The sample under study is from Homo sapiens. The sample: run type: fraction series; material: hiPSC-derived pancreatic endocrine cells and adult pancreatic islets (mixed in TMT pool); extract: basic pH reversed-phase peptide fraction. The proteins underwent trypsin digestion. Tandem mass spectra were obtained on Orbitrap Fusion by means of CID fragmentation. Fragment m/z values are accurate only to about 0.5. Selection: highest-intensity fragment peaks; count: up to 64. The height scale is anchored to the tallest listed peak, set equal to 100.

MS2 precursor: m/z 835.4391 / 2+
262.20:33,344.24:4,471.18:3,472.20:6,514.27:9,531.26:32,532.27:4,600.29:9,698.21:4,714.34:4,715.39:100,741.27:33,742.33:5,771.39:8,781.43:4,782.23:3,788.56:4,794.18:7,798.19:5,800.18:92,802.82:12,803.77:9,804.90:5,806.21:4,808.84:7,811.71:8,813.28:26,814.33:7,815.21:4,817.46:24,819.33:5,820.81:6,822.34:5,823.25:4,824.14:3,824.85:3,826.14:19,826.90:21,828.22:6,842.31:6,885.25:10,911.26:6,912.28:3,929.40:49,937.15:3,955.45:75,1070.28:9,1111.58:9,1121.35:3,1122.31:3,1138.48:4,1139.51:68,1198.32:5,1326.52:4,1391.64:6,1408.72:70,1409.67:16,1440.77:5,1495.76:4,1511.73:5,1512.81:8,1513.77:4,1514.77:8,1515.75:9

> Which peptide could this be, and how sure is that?
#1 [+229.1629]-NQQDLTPIPGDSR - secure

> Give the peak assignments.
262.20 = y2, 344.24 = b1, 472.20 = b2, 514.27 = y5-NH3, 531.26 = y5, 532.27 = y5 iso1, 600.29 = b3, 698.21 = b4-NH3, 715.39 = b4, 741.27 = y7, 742.33 = y7 iso1, 826.14 = precursor-H2O++, 828.22 = b5, 842.31 = y8, 929.40 = b6, 955.45 = y9, 1070.28 = y10, 1111.58 = a8, 1139.51 = b8, 1326.52 = y12, 1391.64 = b11-NH3, 1408.72 = b11, 1409.67 = b11 iso1, 1495.76 = b12

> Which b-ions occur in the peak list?
b1, b2, b3, b4, b5, b6, b8, b11 and b12.

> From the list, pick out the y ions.
y2, y5, y7, y8, y9, y10 and y12.